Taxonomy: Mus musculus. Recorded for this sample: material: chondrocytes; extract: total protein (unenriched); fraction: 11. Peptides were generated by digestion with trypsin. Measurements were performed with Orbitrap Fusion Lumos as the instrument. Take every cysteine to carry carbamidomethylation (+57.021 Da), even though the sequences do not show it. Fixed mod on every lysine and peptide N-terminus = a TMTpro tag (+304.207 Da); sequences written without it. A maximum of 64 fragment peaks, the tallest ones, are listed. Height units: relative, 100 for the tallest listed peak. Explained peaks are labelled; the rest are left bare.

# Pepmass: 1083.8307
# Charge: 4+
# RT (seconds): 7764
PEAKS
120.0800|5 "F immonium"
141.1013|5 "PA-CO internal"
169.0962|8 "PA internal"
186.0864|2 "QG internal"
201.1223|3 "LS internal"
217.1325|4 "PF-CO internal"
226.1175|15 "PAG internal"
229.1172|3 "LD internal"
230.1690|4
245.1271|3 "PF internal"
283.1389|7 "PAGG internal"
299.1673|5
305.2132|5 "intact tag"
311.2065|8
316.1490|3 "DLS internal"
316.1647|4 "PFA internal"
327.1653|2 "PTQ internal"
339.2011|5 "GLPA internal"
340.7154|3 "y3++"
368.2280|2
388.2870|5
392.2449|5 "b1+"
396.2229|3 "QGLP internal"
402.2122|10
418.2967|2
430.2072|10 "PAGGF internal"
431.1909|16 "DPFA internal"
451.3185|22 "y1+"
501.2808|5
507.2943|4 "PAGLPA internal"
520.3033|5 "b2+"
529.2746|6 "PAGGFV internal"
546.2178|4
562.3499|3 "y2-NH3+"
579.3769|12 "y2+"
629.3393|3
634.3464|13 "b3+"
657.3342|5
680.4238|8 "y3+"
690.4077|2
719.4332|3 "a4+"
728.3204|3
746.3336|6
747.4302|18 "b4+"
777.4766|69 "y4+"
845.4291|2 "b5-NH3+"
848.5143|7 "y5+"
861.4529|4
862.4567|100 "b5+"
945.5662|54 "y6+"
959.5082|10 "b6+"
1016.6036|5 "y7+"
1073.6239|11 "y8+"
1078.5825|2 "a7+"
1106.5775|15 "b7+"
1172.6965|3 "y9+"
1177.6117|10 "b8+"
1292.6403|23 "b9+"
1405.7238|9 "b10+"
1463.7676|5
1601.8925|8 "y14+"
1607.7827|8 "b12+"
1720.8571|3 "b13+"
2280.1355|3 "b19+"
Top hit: SQNLDPFADLSDLSSSLQGLPAGLPAGGFVGAPAPTQK
ID confidence: 0.99
PTMs: only the fixed ones
Chemical formula: C181[13C]14H309N45[15N]4O61
Error: +0.1 ppm
Backbone bonds with an ion: 23 of 37
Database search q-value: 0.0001
Order not fixed by the main ion series: S11-D12, S14-G19, L20-L24, P25-F29